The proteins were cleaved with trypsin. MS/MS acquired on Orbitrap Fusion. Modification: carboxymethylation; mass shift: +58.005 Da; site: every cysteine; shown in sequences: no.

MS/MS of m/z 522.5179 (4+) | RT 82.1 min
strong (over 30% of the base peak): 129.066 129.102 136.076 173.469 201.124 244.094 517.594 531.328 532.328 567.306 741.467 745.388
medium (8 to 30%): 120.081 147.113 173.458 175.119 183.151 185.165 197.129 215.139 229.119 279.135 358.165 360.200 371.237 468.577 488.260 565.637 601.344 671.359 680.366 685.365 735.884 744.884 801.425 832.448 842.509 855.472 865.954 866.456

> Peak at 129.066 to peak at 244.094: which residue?
gap=115.028; residue=aspartate (D); residue mass=115.027

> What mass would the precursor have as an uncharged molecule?
2086.042 Da, which is the difference m/z − 1.00728 multiplied by 4.

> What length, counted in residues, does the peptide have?
20 residues in total.

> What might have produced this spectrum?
{"GADLEIEDAHGHTPLTLAAR": "99%"}

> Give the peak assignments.
129.07 [b2], 175.12 [y1], 244.09 [b3], 358.17 [internal DLE], 371.24 [y7²⁺], 531.33 [y5], 671.36 [y13-H2O²⁺], 680.37 [y13²⁺], 735.88 [y14-H2O²⁺], 741.47 [y7], 744.88 [y14²⁺], 801.43 [y15²⁺], 842.51 [y8], 865.95 [y16²⁺], 866.46 [y16²⁺ 13C]

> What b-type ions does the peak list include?
b2 and b3.